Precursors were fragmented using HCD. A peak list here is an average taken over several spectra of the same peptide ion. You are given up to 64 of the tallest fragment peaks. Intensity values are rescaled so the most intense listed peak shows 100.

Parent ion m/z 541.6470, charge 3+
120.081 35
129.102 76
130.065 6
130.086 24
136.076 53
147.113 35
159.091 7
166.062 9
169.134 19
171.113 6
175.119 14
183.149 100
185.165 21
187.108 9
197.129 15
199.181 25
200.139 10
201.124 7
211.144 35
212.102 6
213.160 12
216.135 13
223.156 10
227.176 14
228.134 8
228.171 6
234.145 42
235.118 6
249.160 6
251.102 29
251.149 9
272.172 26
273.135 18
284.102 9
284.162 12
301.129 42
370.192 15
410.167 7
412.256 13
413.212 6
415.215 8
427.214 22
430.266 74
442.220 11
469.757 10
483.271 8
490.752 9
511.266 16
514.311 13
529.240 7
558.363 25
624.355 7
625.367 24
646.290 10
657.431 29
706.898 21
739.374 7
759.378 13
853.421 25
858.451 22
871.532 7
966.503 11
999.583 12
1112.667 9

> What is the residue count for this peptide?
A total of 14 residues.

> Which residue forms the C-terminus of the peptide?
It is lysine (K).

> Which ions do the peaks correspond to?
183.15  a_2
129.10  y_1-H2O
430.27  y_4
136.08  immonium Y
301.13  YH internal
234.15  y_2
147.11  y_1
211.14  b_2
657.43  y_6
853.42  b_7
558.36  y_5
625.37  y_11(2+)
130.09  y_1-NH3
427.21  b_7(2+)
706.90  y_12(2+)
185.17  IV-CO internal
169.13  PV-CO internal
273.14  YH-CO internal
511.27  b_4
370.19  b_6(2+)
197.13  PV internal
412.26  y_4-H2O
216.14  y_2-H2O
999.58  y_9
213.16  IV internal
284.16  PVS internal
966.50  b_8
223.16  HI-CO internal
200.14  NI-CO internal
251.15  HI internal
1112.67  y_10
187.11  VS internal
483.27  a_4
228.13  NI internal
739.37  b_6
529.24  YHID internal
624.36  b_5
228.17  VK internal

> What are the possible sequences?
PIYHIDNIVKPVSK
Certainty: 99%